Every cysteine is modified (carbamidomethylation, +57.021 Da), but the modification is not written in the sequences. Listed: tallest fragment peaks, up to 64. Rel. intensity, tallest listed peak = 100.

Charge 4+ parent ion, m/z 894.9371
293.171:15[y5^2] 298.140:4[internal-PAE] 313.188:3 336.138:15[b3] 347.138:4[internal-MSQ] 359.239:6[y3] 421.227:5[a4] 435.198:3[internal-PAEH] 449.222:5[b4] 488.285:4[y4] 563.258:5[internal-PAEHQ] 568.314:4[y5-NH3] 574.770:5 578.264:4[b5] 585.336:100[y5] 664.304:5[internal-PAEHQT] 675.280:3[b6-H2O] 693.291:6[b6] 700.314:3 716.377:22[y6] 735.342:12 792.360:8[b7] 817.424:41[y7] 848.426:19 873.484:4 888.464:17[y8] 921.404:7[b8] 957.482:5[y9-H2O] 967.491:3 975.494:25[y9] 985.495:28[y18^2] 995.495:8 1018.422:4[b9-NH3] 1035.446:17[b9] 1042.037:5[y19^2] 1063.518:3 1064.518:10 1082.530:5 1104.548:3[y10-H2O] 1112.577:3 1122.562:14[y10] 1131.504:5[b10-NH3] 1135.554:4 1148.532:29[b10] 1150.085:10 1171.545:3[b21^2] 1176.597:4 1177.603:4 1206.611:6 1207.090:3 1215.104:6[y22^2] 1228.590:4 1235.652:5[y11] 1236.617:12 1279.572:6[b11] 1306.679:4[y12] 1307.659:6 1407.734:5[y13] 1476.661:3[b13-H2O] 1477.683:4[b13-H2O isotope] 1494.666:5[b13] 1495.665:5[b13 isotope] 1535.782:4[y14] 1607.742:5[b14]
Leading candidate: MGFIEDVENIMSQIPAEHQTALFSATMPEAIR
Confidence: 99%
Modified residues: none
Monoisotopic mass: 3575.7099 Da
Bond coverage: 23 of 31
Protein match: ATP-dependent RNA helicase DeaD (deaD, A0A6L9JST2)
Residues: 165-196
Order not shown by the fragments: M1-F3, S12-Q13, P15-H18, A30-R32

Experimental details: This sample is of Photorhabdus laumondii origin. Digestion was done with trypsin. For these measurements the instrument was Q Exactive.